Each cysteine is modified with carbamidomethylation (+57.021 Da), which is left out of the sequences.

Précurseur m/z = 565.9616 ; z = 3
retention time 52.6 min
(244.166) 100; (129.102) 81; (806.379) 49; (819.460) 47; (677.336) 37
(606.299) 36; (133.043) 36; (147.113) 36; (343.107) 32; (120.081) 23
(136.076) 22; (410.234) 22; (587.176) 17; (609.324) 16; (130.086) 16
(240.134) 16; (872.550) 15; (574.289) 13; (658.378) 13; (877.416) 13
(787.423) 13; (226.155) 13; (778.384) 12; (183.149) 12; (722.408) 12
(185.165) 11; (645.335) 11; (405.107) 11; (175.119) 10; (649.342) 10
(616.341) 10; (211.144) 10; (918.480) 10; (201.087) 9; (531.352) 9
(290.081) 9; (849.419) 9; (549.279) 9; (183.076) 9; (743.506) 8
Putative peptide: RSASFGAEAPLYEAVK 99%
Calculated mass: 1694.8628 Da
Precursor error: +0.1 ppm
Intensity explained: 55%
Backbone bonds with an ion: 8 of 15
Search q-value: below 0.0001
Organism: Fervidobacterium pennivorans
Precursor neutral mass: 1694.863 Da
Specificity: one end was not made by the enzyme
Annotated peaks:
(244.166) 100 = ?; (129.102) 81 = y1-H2O; (806.379) 49 = b8; (819.460) 47 = y7; (677.336) 37 = b7
(606.299) 36 = b6; (133.043) 36 = ?; (147.113) 36 = y1; (343.107) 32 = ?; (120.081) 23 = immonium F
(136.076) 22 = immonium Y; (410.234) 22 = y7++; (587.176) 17 = ?; (609.324) 16 = y5; (130.086) 16 = y1-NH3
(240.134) 16 = ?; (872.550) 15 = ?; (574.289) 13 = int. PLYEA; (658.378) 13 = ?; (877.416) 13 = b9
(787.423) 13 = ?; (226.155) 13 = ?; (778.384) 12 = a8; (183.149) 12 = ?; (722.408) 12 = y6
(185.165) 11 = ?; (645.335) 11 = ?; (405.107) 11 = ?; (175.119) 10 = ?; (649.342) 10 = a7
(616.341) 10 = ?; (211.144) 10 = ?; (918.480) 10 = ?; (201.087) 9 = ?; (531.352) 9 = ?
(290.081) 9 = ?; (849.419) 9 = a9; (549.279) 9 = b5; (183.076) 9 = ?; (743.506) 8 = ?

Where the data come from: The specimen is from Fervidobacterium pennivorans DSM 9078. The sample: strain: DSM 9078; genome: CP003260. The proteins were cleaved with trypsin. Measurements were performed with Orbitrap Exploris 480 as the instrument.